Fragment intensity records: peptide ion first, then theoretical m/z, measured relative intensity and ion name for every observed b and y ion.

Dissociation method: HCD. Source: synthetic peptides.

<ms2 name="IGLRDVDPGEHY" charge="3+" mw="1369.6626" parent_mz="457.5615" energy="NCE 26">
<productMz>171.113 182.081 278.166 301.632 319.140 359.146 385.214 448.183 505.204 544.244 555.325 595.302 600.786 602.257 629.297 654.393 717.284 769.420</productMz>
<int>5 4 4 41 11 3 33 2 12 2 4 1 14 96 100 6 4 30</int>
<assignment>"b2" "y1" "b5^2+" "y5^2+" "y2" "y6^2+" "b7^2+" "y3" "y4" "y9^2+" "b5" "b11^2+" "y10^2+" "y5" "y11^2+" "b6" "y6" "b7"</assignment>
</ms2>

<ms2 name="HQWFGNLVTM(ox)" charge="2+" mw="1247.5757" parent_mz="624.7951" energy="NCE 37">
<productMz>166.053 266.125 267.101 452.204 599.273 656.294 770.337 883.421 982.489</productMz>
<int>92 37 100 16 13 6 41 26 3</int>
<assignment>"y1" "b2" "y2" "b3" "b4" "b5" "b6" "b7" "b8"</assignment>
</ms2>

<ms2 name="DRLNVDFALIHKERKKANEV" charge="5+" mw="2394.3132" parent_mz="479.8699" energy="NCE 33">
<productMz>118.086 250.135 272.135 299.669 357.182 385.219 413.570 451.265 488.960 499.262 512.639 551.322 561.662 598.331 600.004 619.852 676.394 688.399 713.358 732.936 768.454 841.989 844.500 899.502 973.543 1101.637 1238.696</productMz>
<int>9 5 23 2 1 16 3 3 8 100 17 6 16 13 9 36 27 2 6 29 32 3 2 3 3 4 1</int>
<assignment>"y1" "b4^2+" "b2" "b5^2+" "b6^2+" "b3" "y10^3+" "y11^3+" "y12^3+" "b4" "y13^3+" "y9^2+" "y14^3+" "b5" "y15^3+" "y10^2+" "y11^2+" "y6" "b6" "y12^2+" "y13^2+" "y14^2+" "y7" "y15^2+" "y8" "y9" "y10"</assignment>
</ms2>

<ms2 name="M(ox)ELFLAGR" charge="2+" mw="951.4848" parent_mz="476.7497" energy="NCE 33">
<productMz>175.119 232.140 277.085 303.178 390.169 416.262 537.238 563.330 676.414 805.457</productMz>
<int>9 10 36 31 28 44 2 100 69 18</int>
<assignment>"y1" "y2" "b2" "y3" "b3" "y4" "b4" "y5" "y6" "y7"</assignment>
</ms2>

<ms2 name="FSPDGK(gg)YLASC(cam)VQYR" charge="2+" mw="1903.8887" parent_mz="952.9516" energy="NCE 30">
<productMz>175.119 235.108 338.182 466.241 565.309 701.351 725.340 729.862 746.347 787.375 812.372 835.901 879.417 883.409 909.410 996.493 1022.494 1093.531 1159.556 1401.694 1458.716 1573.743 1670.796</productMz>
<int>6 2 5 8 4 3 11 6 8 3 32 100 10 52 4 42 6 3 57 5 7 3 4</int>
<assignment>"y1" "b2" "y2" "y3" "y4" "y10^2+" "y5" "y11^2+" "b6" "y12^2+" "y6" "y13^2+" "y14^2+" "y7" "b7" "y8" "b8" "b9" "y9" "y10" "y11" "y12" "y13"</assignment>
</ms2>

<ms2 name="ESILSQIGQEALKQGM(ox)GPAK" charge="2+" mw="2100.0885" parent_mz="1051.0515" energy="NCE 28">
<productMz>330.166 372.224 443.250 576.281 658.341 704.340 771.425 786.414 829.930 832.435 886.472 945.519 1016.556 1145.598 1330.678 1443.762</productMz>
<int>33 17 17 33 33 33 33 17 50 33 50 17 50 17 100 33</int>
<assignment>"b3" "y4" "b4" "y6" "b6" "y7" "b7" "y15^2+" "y16^2+" "y8" "y17^2+" "y9" "y10" "y11" "y13" "y14"</assignment>
</ms2>

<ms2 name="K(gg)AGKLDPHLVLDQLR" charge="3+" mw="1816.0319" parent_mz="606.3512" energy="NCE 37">
<productMz>175.119 288.203 314.182 371.204 416.262 481.264 497.296 499.299 531.289 537.806 545.822 612.383 644.373 701.396 727.410 743.441 752.436 787.954 824.462 856.525 993.584 1090.637 1205.664 1318.748</productMz>
<int>17 3 12 7 39 8 31 5 15 2 16 6 44 1 57 94 3 3 2 100 14 22 3 2</int>
<assignment>"y1" "y2" "b2" "b3" "y3" "b8^2+" "y8^2+" "b4" "y4" "b9^2+" "y9^2+" "b5" "y5" "b12^2+" "b6" "y6" "y13^2+" "y14^2+" "b7" "y7" "y8" "y9" "y10" "y11"</assignment>
</ms2>

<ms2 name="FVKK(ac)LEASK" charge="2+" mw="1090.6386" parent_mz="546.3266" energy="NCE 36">
<productMz>147.113 234.145 247.144 305.182 375.239 423.258 434.225 472.792 545.345 547.309 658.429 717.414 787.471 845.509 858.508 944.578</productMz>
<int>31 36 13 33 4 68 23 24 15 46 6 80 5 100 4 11</int>
<assignment>"y1" "y2" "b2" "y3" "b3" "y7^2+" "y4" "y8^2+" "b4" "y5" "b5" "y6" "b6" "y7" "b7" "y8"</assignment>
</ms2>

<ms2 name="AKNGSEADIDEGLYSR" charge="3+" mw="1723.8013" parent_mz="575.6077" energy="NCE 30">
<productMz>175.119 262.151 269.653 294.143 314.182 329.661 371.204 387.175 425.214 443.717 458.236 501.230 538.298 587.278 594.262 595.320 658.315 724.362 773.342 839.389 886.427 952.473 1001.453 1067.500 1187.517</productMz>
<int>11 18 3 3 14 2 3 12 53 2 4 5 19 18 3 99 19 51 100 92 14 7 10 4 7</int>
<assignment>"y1" "y2" "y4^2+" "b6^2+" "b3" "b7^2+" "b4" "b8^2+" "y3" "b9^2+" "b5" "b10^2+" "y4" "b6" "b12^2+" "y5" "b7" "y6" "b8" "y7" "b9" "y8" "b10" "y9" "b12"</assignment>
</ms2>

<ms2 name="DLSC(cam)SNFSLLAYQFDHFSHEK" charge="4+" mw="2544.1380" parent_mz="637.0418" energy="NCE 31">
<productMz>147.113 207.111 229.118 276.155 316.150 413.214 500.246 587.767 647.315 669.299 677.256 704.818 761.360 784.374 817.902 824.324 861.418 899.401 934.952 1035.489 1046.469 1174.528 1408.628</productMz>
<int>14 13 30 4 5 4 11 14 6 61 4 100 66 19 29 10 27 10 11 10 23 4 4</int>
<assignment>"y1" "y3^2+" "b2" "y2" "b3" "y3" "y4" "y9^2+" "y5" "y10^2+" "b6" "y11^2+" "y12^2+" "y6" "y13^2+" "b7" "y14^2+" "y7" "y15^2+" "y17^2+" "y8" "y9" "y11"</assignment>
</ms2>

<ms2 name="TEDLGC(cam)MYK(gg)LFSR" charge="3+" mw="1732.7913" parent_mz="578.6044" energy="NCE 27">
<productMz>175.119 231.098 262.151 346.124 382.724 409.219 459.209 464.256 516.230 522.303 529.776 606.755 609.792 638.302 676.261 694.844 752.358 764.441 807.301 816.879 927.505 970.365 1058.545 1218.576 1275.597</productMz>
<int>8 53 22 30 10 44 5 16 2 57 8 2 16 56 6 29 100 36 4 15 37 3 24 5 10</int>
<assignment>"y1" "b2" "y2" "b3" "y5^2+" "y3" "b4" "y6^2+" "b5" "y4" "y7^2+" "b9^2+" "y8^2+" "y9^2+" "b6" "y10^2+" "y11^2+" "y5" "b7" "y12^2+" "y6" "b8" "y7" "y8" "y9"</assignment>
</ms2>

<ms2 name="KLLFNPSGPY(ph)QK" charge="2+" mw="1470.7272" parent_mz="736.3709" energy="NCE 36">
<productMz>147.113 242.186 275.171 355.270 428.684 502.339 518.201 615.254 616.382 672.275 759.307 856.360 857.488 970.403 1117.471 1197.570 1230.555 1325.629 1343.640</productMz>
<int>24 12 5 17 4 16 6 38 9 65 34 100 6 10 21 4 16 2 8</int>
<assignment>"y1" "b2" "y2" "b3" "y7^2+" "b4" "y3" "y4" "b5" "y5" "y6" "y7" "b8" "y8" "y9" "b10" "y10" "b11" "y11"</assignment>
</ms2>

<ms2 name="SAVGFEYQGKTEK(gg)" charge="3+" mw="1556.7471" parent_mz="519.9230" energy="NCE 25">
<productMz>131.081 159.076 258.145 261.156 315.166 338.685 390.198 462.235 484.246 491.246 548.767 584.785 591.277 619.341 622.301 650.812 676.362 700.346 735.865 804.421 967.484 1096.527</productMz>
<int>57 62 23 22 7 2 3 3 16 11 16 3 5 8 46 100 52 76 5 27 40 10</int>
<assignment>"y1^2+" "b2" "b3" "y1" "b4" "y5^2+" "y2" "b5" "y7^2+" "y3" "y8^2+" "b11^2+" "b6" "y4" "y9^2+" "y10^2+" "y5" "y11^2+" "y12^2+" "y6" "y7" "y8"</assignment>
</ms2>

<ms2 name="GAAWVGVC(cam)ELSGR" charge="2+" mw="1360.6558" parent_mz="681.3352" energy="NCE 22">
<productMz>129.066 200.103 232.140 319.172 386.182 432.257 485.251 488.748 542.272 561.299 581.787 617.306 641.341 721.330 801.371 820.398 877.420 930.414 976.488 1043.498 1130.530 1162.567</productMz>
<int>1 5 7 11 34 4 50 4 7 4 26 9 10 24 2 9 100 1 40 3 3 3</int>
<assignment>"b2" "b3" "y2" "y3" "b4" "y4" "b5" "y9^2+" "b6" "y5" "y10^2+" "y11^2+" "b7" "y6" "b8" "y7" "y8" "b9" "y9" "b10" "b11" "y10"</assignment>
</ms2>